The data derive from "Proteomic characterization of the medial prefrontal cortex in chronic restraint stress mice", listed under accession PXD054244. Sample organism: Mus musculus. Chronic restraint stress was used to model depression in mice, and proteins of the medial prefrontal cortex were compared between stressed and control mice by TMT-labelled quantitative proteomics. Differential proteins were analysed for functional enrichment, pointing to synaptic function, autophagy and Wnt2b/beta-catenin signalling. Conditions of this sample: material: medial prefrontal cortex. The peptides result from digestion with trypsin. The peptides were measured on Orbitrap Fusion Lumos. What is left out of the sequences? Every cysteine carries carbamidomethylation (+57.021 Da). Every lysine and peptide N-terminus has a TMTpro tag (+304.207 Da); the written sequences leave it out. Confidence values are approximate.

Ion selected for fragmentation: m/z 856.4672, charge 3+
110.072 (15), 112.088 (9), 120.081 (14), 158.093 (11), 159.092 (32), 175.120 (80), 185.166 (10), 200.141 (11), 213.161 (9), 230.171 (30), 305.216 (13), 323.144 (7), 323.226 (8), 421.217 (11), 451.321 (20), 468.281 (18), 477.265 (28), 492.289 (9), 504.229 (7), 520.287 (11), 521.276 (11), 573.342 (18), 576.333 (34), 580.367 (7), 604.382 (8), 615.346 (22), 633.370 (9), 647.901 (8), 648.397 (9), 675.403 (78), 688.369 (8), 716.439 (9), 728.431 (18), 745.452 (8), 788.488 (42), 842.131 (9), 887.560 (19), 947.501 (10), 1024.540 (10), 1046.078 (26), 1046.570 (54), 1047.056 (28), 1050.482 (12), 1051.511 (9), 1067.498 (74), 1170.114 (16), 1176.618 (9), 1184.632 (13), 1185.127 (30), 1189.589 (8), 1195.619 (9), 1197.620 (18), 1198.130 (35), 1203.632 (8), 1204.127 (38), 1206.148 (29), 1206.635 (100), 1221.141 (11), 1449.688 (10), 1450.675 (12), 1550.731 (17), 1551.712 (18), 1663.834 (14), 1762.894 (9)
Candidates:
* GDVVIVLTGWRPGSGFTNTMR 90%
PTMs: only the fixed ones
Formula: C108[13C]7H184N30[15N]2O32S
Share of listed intensity explained: 37%
Backbone bonds with an ion: 7 of 20
Source protein: Pyruvate kinase PKM (Pkm, P52480)
Position in protein: 506-526
Residues the ladder does not order: G1-D2, L7-R11, P12-M20
What each peak is: y1 175.12, b4 675.40, y10 1067.50, b5 788.49, b3 576.33, W immonium 159.09, b2 477.27, b6 887.56, y14-NH3 1550.73, F immonium 120.08, whole tag 305.22, y10-NH3 1050.48, y1-NH3 158.09, y13-NH3 1449.69, R-NH3 immonium 112.09, y4-NH3 504.23